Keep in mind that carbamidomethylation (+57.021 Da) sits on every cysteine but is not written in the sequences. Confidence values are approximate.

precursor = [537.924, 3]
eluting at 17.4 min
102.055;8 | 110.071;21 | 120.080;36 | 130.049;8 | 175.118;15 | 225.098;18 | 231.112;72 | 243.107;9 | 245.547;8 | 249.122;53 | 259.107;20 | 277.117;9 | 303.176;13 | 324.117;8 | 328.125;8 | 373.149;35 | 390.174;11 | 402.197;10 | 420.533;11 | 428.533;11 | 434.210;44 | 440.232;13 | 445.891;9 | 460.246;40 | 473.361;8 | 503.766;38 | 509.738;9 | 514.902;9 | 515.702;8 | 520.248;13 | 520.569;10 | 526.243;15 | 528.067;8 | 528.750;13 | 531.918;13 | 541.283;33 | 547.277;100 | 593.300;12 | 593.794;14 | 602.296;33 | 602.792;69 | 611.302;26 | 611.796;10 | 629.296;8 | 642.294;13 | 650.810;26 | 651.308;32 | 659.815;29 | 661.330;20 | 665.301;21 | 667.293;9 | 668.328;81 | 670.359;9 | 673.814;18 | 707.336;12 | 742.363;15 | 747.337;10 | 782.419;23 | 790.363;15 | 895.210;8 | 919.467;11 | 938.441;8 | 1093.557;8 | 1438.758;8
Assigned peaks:
- y1 +R, 175.118
- y2 +Q, 303.176
- y3 +H, 440.232
- y4 +T, 541.283
- y6 +LQ, 782.419
- y7(2+) +H, 460.246
- y8(2+) +S, 503.766
- y9 +S, 1093.557
- y9(2+), 547.277
- y10(2+) +Q, 611.302
- y11(2+) +N, 668.328
- y11(3+), 445.891
- b2 +EF, 277.117
- y10-H2O(2+), 602.296
- y10-NH3(2+), 602.792
- y11-NH3(2+), 659.815
- b2-H2O, 259.107
- b3-H2O, 373.149
- a1, 102.055
- a2, 249.122
- p-H2O(3+), 531.918
- internal SH, 225.098
- internal NQ, 243.107
- internal FNQ, 390.174
- immonium H, 110.071
- immonium F, 120.080
Best hit: EFNQSSHLQTHQR (0.99)
Mods: none
Elemental formula: C67H102N24O23
Theoretical neutral mass: 1610.7550 Da
Measured neutral mass: 1610.750 Da
Residues the ladder does not order: E1-F2, L8-Q9

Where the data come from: The sample: run type: standard. Fragment ions were generated by HCD. The peptides are synthetic standards.